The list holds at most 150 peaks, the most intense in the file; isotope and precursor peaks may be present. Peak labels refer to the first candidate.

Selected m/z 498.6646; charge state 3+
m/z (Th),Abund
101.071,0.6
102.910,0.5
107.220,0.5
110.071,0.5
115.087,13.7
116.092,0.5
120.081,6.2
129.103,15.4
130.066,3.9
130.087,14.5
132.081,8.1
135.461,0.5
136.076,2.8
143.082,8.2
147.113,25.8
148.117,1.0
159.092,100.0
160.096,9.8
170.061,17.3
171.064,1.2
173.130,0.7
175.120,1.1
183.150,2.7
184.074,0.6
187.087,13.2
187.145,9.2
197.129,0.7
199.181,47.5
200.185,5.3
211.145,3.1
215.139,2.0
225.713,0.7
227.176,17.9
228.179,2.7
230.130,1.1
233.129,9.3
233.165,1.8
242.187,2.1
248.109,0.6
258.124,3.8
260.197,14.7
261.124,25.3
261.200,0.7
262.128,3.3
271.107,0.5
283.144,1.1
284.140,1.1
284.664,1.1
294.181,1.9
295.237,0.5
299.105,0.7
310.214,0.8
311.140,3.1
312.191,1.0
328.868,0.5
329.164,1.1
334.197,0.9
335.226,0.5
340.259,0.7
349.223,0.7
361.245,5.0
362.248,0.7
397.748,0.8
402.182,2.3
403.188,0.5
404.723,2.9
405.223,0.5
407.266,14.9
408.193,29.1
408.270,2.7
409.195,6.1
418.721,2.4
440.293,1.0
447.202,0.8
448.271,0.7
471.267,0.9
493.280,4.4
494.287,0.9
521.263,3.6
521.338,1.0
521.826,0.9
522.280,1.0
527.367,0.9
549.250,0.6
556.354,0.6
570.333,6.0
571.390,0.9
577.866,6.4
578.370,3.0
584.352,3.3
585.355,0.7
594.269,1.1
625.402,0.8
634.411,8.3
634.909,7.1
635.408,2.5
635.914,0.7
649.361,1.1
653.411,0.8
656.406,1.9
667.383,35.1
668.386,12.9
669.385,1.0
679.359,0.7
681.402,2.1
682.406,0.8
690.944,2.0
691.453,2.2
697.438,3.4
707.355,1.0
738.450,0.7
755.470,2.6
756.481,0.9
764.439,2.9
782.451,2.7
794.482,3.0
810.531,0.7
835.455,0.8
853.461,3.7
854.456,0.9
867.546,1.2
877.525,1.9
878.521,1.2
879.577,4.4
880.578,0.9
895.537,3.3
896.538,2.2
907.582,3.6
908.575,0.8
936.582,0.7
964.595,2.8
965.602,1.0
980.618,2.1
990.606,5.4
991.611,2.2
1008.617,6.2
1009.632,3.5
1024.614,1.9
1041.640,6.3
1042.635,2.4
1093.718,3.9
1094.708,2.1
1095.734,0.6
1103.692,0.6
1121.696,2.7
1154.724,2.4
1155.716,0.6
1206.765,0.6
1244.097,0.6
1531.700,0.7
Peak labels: 129.10 = y1-H2O, 130.09 = y1-NH3, 147.11 = y1, 148.12 = y1 M+1, 199.18 = a2, 200.19 = a2 M+1, 227.18 = b2, 228.18 = b2 M+1, 242.19 = y2-H2O, 260.20 = y2, 261.20 = y2 M+1, 294.18 = int(PIT-H2O), 312.19 = int(PIT), 340.26 = b3, 361.25 = y3, 362.25 = y3 M+1, 471.27 = int(ISNR), 577.87 = y10++, 578.37 = y10++ M+1, 625.40 = y11-H2O++, 634.41 = y11++, 634.91 = y11++ M+1, 635.41 = y11++ M+2, 635.91 = y11++ M+3, 690.94 = y12++, 1024.61 = y9-NH3, 1041.64 = y9, 1042.64 = y9 M+1, 1154.72 = y10
Assignment: LLLISNRLPITIK
P(correct): 0.99
PTMs: none
Formula: C70H128N18O17
Calculated mass: 1492.9705 Da
Error: +1.0 ppm
Cleavages seen: 7 of 12
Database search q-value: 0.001
From protein: Trehalose-6-phosphate synthase (NCU09715, Q7S2R1)
Taxon: Neurospora crassa
Neutral mass: 1492.972 Da
Stretches of unproven order: S5-I10

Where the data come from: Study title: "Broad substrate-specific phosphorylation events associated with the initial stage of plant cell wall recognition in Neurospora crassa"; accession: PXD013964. The sample was sourced from Neurospora crassa. Digested with trypsin. Tandem mass spectra were obtained on Q Exactive.